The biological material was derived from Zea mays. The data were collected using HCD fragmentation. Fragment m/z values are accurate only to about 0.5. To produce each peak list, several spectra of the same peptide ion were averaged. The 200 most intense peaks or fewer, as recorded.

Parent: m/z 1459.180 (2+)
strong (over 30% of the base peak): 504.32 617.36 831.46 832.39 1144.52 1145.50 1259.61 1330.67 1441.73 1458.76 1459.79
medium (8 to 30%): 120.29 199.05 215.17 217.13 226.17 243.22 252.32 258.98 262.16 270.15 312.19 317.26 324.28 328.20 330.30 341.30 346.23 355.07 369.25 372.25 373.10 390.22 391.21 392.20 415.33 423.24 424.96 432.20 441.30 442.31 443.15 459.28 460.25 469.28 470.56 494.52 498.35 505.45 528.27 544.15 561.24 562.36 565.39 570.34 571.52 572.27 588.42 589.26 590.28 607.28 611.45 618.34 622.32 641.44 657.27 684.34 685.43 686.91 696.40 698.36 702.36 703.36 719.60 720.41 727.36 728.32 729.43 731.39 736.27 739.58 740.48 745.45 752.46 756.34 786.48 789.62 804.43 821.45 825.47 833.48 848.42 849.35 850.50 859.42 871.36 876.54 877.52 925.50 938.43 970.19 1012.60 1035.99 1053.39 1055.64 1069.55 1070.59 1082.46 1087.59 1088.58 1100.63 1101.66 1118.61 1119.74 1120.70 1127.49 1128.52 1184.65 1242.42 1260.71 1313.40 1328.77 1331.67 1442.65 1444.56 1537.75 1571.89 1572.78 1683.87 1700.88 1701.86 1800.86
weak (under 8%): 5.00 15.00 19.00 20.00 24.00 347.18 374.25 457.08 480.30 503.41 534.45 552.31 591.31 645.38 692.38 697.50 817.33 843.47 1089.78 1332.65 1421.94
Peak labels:
m/z 262.16: y2+ +DK
m/z 390.22: y3+ +Q
m/z 504.32: y4+ +N
m/z 617.36: y5+ +I
m/z 745.45: y6+ +Q
m/z 876.54: y7+ +M
m/z 1087.59: y9+ +PN
m/z 1144.52: y10+ +G
m/z 1259.61: y11+ +D
m/z 1330.67: y12+ +A
m/z 1571.89: y14+ +IQ
m/z 786.48: y14++
m/z 1700.88: y15+ +E
m/z 243.22: b2+ +EI
m/z 330.30: b3+ +S
m/z 459.28: b4+ +E
m/z 588.42: b5+ +E
m/z 702.36: b6+ +N
m/z 849.35: b7+ +F
m/z 1118.61: b10+ +PTA
m/z 372.25: y3-H2O+
m/z 859.42: y7-NH3+
m/z 1069.55: y9-H2O+
m/z 1070.59: y9-NH3+
m/z 1683.87: y15-NH3+
m/z 312.19: b3-H2O+
m/z 441.30: b4-H2O+
m/z 570.34: b5-H2O+
m/z 684.34: b6-H2O+
m/z 685.43: b6-NH3+
m/z 831.46: b7-H2O+
m/z 832.39: b7-NH3+
m/z 1100.63: b10-H2O+
m/z 215.17: a2+
m/z 821.45: a7+
m/z 1441.73: b13-H2O+ or y13-NH3+
m/z 120.29: imm. F
m/z 505.45: y4+ iso1
m/z 618.34: y5+ iso1
m/z 833.48: b7-NH3+ iso1
m/z 850.50: b7+ iso1
m/z 877.52: y7+ iso1
m/z 1119.74: b10+ iso1
m/z 1145.50: y10+ iso1
m/z 1260.71: y11+ iso1
m/z 1331.67: y12+ iso1
m/z 1572.78: y14+ iso1
m/z 1701.86: y15+ iso1
Peptide candidates: {"EISEENFPTAVEIQADGPNMQINQDK": "99%"}
Formula: C123H193N33O47S; Calculated mass: 2916.3447 Da; Share of listed intensity explained: 48%; Backbone bonds with an ion: 19 of 25